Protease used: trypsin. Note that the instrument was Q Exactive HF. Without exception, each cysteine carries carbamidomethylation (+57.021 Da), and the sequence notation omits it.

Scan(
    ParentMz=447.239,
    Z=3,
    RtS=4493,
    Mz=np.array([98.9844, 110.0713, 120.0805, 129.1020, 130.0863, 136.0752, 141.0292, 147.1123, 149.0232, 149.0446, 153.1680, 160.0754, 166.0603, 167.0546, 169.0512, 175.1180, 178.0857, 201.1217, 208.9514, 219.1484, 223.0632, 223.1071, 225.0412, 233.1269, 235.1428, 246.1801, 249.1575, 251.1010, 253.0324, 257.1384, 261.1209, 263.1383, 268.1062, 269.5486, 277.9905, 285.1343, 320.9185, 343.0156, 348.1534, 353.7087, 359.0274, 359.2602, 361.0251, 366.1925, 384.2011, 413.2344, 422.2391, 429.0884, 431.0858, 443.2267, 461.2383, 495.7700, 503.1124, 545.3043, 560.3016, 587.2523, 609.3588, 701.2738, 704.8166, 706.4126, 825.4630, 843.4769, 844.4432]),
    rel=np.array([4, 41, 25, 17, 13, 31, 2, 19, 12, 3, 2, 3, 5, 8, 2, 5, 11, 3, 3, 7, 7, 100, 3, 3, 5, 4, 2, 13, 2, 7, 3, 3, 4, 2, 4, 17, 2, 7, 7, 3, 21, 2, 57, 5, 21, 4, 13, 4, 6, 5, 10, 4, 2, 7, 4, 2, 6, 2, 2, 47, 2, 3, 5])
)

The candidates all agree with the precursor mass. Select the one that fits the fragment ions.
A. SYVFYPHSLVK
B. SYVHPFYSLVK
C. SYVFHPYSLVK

Option C: SYVFHPYSLVK.

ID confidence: secure
Fragment annotation: 110.0713 (immonium H), 120.0805 (immonium F), 129.1020 (y1-H2O), 130.0863 (y1-NH3), 136.0752 (immonium Y), 147.1123 (y1), 201.1217 (SL internal), 223.1071 (a2), 233.1269 (PY-CO internal), 235.1428 (YV-CO internal), 246.1801 (y2), 251.1010 (b2), 257.1384 (FH-CO internal), 261.1209 (PY internal), 263.1383 (YV internal), 285.1343 (FH internal), 348.1534 (PYS internal), 353.7087 (y6 2+), 359.2602 (y3), 384.2011 (VFH internal), 413.2344 (y7-H2O 2+), 422.2391 (y7 2+), 461.2383 (PYSL internal), 495.7700 (y8 2+), 545.3043 (y9 2+), 560.3016 (PYSLV internal), 609.3588 (y5), 706.4126 (y6), 825.4630 (y7-H2O), 843.4769 (y7)